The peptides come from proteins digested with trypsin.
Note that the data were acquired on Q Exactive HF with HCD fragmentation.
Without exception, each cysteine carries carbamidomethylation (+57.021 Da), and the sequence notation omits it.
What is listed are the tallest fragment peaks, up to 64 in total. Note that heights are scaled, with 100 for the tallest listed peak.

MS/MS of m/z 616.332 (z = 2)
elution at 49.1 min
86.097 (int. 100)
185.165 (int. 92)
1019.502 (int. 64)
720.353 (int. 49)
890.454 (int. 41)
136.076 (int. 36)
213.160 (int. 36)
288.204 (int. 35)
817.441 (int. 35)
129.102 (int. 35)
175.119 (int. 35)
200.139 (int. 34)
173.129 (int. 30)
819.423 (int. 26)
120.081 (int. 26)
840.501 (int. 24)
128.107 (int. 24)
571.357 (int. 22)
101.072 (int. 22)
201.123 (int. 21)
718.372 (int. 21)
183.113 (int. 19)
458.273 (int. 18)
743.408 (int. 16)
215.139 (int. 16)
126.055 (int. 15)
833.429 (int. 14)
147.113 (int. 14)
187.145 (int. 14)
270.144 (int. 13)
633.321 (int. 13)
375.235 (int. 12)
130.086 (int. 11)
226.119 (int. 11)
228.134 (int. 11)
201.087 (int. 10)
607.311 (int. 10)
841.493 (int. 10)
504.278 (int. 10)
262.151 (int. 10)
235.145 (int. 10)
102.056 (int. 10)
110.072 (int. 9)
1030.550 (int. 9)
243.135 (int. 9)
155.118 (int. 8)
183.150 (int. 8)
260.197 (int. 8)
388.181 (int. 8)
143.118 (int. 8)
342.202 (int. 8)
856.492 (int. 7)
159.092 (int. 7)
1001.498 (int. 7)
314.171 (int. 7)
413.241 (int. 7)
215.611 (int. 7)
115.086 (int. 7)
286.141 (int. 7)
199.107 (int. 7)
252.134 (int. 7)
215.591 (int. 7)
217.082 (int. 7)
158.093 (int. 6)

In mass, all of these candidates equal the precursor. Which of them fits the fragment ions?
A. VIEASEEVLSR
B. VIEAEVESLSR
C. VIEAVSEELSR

Final answer: C, VIEAVSEELSR.

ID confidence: very strong
Peaks accounted for:
86.097 immonium L/I
185.165 a2
1019.502 y9
720.353 y6
890.454 y8
213.160 b2
175.119 y1
173.129 int LS-CO
819.423 y7
201.123 int LS
183.113 int LS-H2O
215.139 int IE-CO
633.321 y5
375.235 y3
201.087 int EA
504.278 y4
262.151 y2
102.056 immonium E
243.135 int IE
342.202 b3
1001.498 y9-H2O
314.171 int IEA
413.241 b4
217.082 int SE
158.093 y1-NH3